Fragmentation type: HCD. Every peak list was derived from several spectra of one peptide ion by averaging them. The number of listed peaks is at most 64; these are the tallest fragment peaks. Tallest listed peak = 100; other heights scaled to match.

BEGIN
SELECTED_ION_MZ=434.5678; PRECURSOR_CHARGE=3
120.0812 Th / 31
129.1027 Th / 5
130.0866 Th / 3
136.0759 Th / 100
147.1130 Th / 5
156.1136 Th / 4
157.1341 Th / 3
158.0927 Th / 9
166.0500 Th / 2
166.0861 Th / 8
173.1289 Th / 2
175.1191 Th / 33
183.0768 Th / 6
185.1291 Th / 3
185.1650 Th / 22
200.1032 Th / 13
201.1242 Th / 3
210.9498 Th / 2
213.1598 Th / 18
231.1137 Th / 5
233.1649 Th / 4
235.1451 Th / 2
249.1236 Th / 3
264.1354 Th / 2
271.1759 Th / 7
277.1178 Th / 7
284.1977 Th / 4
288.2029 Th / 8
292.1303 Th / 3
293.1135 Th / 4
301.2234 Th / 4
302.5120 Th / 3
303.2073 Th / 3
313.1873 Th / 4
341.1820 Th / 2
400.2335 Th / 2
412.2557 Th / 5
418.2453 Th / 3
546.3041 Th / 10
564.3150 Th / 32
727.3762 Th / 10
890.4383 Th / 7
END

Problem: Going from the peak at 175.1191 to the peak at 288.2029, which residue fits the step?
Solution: Difference 113.0838, in line with leucine or isoleucine (L/I) (residue mass 113.0841).

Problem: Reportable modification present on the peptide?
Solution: No, none.

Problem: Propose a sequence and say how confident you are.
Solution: VIAQYYEFLR, almost certain, 99%

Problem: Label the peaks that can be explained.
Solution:
m/z 120.08: immonium F
m/z 136.08: immonium Y
m/z 157.13: int IA-CO
m/z 158.09: y1-NH3
m/z 175.12: y1
m/z 185.13: int IA
m/z 185.17: a2
m/z 200.10: int AQ
m/z 213.16: b2
m/z 249.12: int EF-CO
m/z 264.14: int QY-CO
m/z 271.18: y2-NH3
m/z 277.12: int EF
m/z 284.20: b3
m/z 288.20: y2
m/z 292.13: int QY
m/z 293.11: int YE
m/z 313.19: int IAQ
m/z 412.26: b4
m/z 418.25: y3-NH3
m/z 546.30: y4-H2O
m/z 564.32: y4
m/z 727.38: y5
m/z 890.44: y6

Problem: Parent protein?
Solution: Glutamate decarboxylase alpha (gadA, P69908), residues 324 to 333; number of other genes with the same peptide: 1.

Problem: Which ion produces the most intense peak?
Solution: The ion observed at m/z 136.0759 is immonium Y. It represents the immonium ion of tyrosine.

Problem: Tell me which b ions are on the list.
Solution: b2, b3 and b4.

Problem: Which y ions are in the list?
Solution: y1, y2, y4, y5 and y6.